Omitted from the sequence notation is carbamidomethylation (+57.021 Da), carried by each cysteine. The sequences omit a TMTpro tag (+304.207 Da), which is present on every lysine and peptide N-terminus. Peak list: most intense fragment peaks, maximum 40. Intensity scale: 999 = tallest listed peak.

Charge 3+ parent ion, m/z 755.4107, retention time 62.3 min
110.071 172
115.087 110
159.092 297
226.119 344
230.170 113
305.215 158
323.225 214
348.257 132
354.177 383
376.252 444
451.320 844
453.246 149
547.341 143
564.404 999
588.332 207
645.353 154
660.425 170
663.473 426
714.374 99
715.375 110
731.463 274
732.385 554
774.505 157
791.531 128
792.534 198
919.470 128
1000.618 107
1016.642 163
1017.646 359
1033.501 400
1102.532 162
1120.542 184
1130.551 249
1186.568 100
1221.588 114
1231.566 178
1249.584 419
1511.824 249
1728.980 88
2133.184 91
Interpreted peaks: 451.320: y_1 +K, 564.404: y_2 +I, 663.473: y_3 +V, 791.531: y_4 +Q, 1016.642: y_6 +PQ, 376.252: b_1 +A, 588.332: b_3 +PD, 645.353: b_4 +G, 732.385: b_5 +S, 774.505: y_4-NH3, 714.374: b_5-H2O, 1231.566: b_9-NH3, 348.257: a_1, 226.119: internal PQ, 354.177: internal PQQ, 453.246: internal PQQV, 159.092: imm(W), 305.215: intact tag
Ranked matches:
1. APDGSWNSEPQQVIK, 99%
PTMs: only the fixed ones
Formula: C88[13C]14H160N22[15N]4O31
Mass error: +0.4 ppm
Explained intensity: 58%
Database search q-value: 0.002

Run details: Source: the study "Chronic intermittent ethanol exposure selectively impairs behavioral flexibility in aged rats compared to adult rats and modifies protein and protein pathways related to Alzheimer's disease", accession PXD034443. Origin (species): Rattus norvegicus. The proteins underwent trypsin digestion. What were the spectra measured on? Q Exactive HF.